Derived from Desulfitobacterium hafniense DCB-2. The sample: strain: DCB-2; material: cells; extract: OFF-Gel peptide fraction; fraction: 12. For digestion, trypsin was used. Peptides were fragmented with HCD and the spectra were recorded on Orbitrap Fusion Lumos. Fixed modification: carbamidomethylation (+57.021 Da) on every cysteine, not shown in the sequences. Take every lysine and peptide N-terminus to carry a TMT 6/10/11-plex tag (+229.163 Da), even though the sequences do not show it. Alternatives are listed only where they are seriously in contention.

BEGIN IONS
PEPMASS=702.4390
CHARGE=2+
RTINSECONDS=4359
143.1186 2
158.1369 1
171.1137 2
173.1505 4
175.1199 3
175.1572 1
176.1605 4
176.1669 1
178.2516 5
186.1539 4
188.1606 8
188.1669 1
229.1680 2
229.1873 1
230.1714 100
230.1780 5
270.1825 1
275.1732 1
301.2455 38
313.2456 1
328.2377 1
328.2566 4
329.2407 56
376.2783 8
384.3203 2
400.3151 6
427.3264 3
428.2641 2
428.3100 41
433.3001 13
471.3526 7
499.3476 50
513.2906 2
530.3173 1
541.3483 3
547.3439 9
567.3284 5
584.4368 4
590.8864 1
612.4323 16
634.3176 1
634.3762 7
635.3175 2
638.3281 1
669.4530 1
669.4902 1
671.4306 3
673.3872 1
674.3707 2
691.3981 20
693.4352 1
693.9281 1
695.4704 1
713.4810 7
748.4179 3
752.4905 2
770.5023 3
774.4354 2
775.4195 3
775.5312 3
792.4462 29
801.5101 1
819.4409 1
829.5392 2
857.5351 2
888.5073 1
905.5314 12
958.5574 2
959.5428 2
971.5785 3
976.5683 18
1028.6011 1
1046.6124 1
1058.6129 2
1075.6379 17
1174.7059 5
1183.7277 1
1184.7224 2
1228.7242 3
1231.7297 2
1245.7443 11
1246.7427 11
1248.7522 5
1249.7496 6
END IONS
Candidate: VVAITGSNGK
ID confidence: 0.99
Formula: C56[13C]8H112N14[15N]2O18
Precursor error: +6.0 ppm
Share of listed intensity explained: 79%
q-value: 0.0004
Protein match: UDP-N-acetylmuramoyl-tripeptide--D-alanyl-D-alanine ligase (murF, B8FT60)
Protein's organism: Desulfitobacterium hafniense
Measured neutral mass: 1402.863 Da
Annotation: 376.2783 [y1], 433.3001 [y2], 547.3439 [y3], 634.3762 [y4], 691.3981 [y5], 792.4462 [y6], 905.5314 [y7], 976.5683 [y8], 1075.6379 [y9], 329.2407 [b1], 428.3100 [b2], 499.3476 [b3], 612.4323 [b4], 713.4810 [b5], 770.5023 [b6], 857.5351 [b7], 971.5785 [b8], 1028.6011 [b9], 530.3173 [y3-NH3], 673.3872 [y5-H2O], 674.3707 [y5-NH3], 774.4354 [y6-H2O], 775.4195 [y6-NH3], 888.5073 [y7-NH3], 958.5574 [y8-H2O], 959.5428 [y8-NH3], 1058.6129 [y9-NH3], 695.4704 [b5-H2O], 752.4905 [b6-H2O], 301.2455 [a1], 400.3151 [a2], 471.3526 [a3], 584.4368 [a4], 829.5392 [a7], 693.4352 [precursor-H2O++], 693.9281 [precursor-NH3++], 143.1186 [VA-CO internal], 171.1137 [VA internal], 230.1714 [whole tag]